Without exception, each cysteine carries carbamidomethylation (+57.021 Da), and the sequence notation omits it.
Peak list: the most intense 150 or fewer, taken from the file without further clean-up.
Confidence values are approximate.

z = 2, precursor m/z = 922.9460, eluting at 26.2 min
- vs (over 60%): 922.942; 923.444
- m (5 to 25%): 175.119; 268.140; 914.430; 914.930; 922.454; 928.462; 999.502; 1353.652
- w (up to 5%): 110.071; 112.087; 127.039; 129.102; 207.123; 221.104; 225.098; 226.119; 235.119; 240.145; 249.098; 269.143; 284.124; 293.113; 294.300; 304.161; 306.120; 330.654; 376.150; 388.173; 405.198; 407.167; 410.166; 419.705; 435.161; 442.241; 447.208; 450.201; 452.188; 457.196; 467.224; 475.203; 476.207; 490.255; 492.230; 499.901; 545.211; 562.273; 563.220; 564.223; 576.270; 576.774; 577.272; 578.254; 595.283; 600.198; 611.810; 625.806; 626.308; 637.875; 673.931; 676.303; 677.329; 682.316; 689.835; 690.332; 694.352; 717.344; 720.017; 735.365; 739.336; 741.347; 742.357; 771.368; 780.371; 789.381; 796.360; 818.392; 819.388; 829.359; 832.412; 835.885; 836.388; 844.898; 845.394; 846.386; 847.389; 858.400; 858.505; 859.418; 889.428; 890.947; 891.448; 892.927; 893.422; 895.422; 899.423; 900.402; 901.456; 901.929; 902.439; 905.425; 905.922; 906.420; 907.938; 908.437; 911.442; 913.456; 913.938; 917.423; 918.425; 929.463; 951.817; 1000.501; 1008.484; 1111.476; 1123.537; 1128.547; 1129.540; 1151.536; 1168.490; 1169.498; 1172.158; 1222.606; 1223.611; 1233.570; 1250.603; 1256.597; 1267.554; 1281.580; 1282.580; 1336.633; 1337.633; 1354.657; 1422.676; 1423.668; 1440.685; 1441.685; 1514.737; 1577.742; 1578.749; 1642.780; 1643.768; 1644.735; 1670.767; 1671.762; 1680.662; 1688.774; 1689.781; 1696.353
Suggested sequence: (-17.03)-QRHSPQEAPHVQYER
P(correct): 99%
Mods: cyclisation to pyroglutamate on the N-terminus | Elemental formula: C79H117N27O25 | Calculated monoisotopic mass: 1843.8714 Da | Mass error: +3.3 ppm | Share of listed intensity explained: 81% | Cleavages seen: 12 of 14 | Source protein: Ciliary neurotrophic factor receptor subunit alpha (CNTFR, P26992) | Position in protein: 23-37 | Order not fixed by the main ion series: Q1-R2, P9-H10
Assigned peaks:
* 922.942 = precursor++
* 923.444 = precursor++ iso1
* 914.430 = precursor-NH3++
* 914.930 = precursor-NH3++ iso1
* 175.119 = y1
* 1353.652 = y11
* 928.462 = y7
* 268.140 = b2
* 999.502 = y8
* 846.386 = b7
* 1354.657 = y11 iso1
* 913.938 = precursor-H2O++
* 1577.742 = y13
* 917.423 = b8
* 475.203 = b4-NH3
* 576.270 = b10++
* 1670.767 = b14
* 1440.685 = y12
* 689.835 = b12++
* 1578.749 = y13 iso1
* 1671.762 = b14 iso1
* 835.885 = b14++
* 1000.501 = y8 iso1
* 690.332 = b12++ iso1
* 1441.685 = y12 iso1
* 929.463 = y7 iso1
* 388.173 = b3-NH3
* 492.230 = b4
* 836.388 = b14++ iso1
* 467.224 = y3
* 789.381 = y13++
* 595.283 = y4
* 694.352 = y5
* 1151.536 = b10
* 1250.603 = b11
* 240.145 = a2
* 304.161 = y2
* 1128.547 = y9
* 847.389 = b7 iso1
* 889.428 = a8
* 1223.611 = a11 iso1
* 829.359 = b7-NH3
* 1222.606 = a11
* 677.329 = y11++
* 818.392 = a7
* 576.774 = b10++ iso1
* 405.198 = b3
* 717.344 = b6
* 911.442 = y7-NH3
* 900.402 = b8-NH3
* 225.098 = internal-HS
* 1642.780 = a14
* 626.308 = b11++ iso1
* 110.071 = imm(H)
* 450.201 = y3-NH3
* 625.806 = b11++
* 1422.676 = y12-H2O
* 771.368 = b13++
* 1336.633 = y11-NH3
* 112.087 = imm(R-NH3)
* 1233.570 = b11-NH3
* 780.371 = y13-H2O++
* 918.425 = b8 iso1
* 1423.668 = y12-H2O iso1
* 578.254 = y4-NH3
* 476.207 = b4-NH3 iso1
* 226.119 = internal-PQ
* 1256.597 = y10
* 1123.537 = a10
* 1337.633 = y11-NH3 iso1
* 207.123 = internal-PH-CO
* 577.272 = y4-H2O
* 235.119 = internal-PH
* 293.113 = internal-YE
* 269.143 = b2 iso1

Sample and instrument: The biological material was derived from Homo sapiens. Sample details: clinical group: histologically normal; time: adult; material: frontal cortex; extract: basic reversed-phase peptide fractionation; method: basic reversed-phase fractionation, LTQ Orbitrap Elite; fraction: 06. For these spectra the fragmentation method was HCD.